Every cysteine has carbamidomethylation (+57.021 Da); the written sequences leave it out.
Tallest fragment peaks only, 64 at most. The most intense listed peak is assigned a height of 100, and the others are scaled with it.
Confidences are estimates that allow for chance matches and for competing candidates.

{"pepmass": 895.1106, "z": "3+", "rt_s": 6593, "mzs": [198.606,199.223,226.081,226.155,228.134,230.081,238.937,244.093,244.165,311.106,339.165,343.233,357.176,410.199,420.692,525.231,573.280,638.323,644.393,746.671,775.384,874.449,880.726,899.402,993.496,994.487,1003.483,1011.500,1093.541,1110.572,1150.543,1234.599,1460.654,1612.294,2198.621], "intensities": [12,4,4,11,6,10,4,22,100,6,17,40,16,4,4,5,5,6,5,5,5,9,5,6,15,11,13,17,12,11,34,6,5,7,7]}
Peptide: ENLANLENLVLYM(+15.99)FEDDTTVVPK (confident)
Modified residues: oxidation on M13
Order not fixed by the main ion series: E1-N2, A4-L9, Y12-M13, T18-V20, P22-K23
Marked peaks: b2-H2O = 226.081, y2-H2O = 226.155, int(NL) = 228.134, b2 = 244.093, y2 = 244.165, int(YM(+15.99)) = 311.106, b3-H2O = 339.165, y3 = 343.233, b3 = 357.176, b4-H2O = 410.199, b5-NH3 = 525.231, b6-NH3 = 638.323, y6 = 644.393, y8 = 874.449, b9-H2O = 993.496, b9-NH3 = 994.487, y9 = 1003.483, b9 = 1011.500, b10-NH3 = 1093.541, b10 = 1110.572, y10 = 1150.543, y12 = 1460.654

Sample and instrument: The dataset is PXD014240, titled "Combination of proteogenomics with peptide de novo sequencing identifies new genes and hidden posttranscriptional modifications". The material is from Sordaria macrospora. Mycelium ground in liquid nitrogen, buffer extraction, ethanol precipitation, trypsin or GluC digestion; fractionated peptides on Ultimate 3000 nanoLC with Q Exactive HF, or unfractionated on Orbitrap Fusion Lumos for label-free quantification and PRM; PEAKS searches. Sample conditions: strain: R19027 (wild type); genotype: wild type; genome: PRJNA391581; material: mycelium; time: 7 days; medium: BMM liquid medium; method: trypsin digestion, pH 8. For digestion, trypsin was used.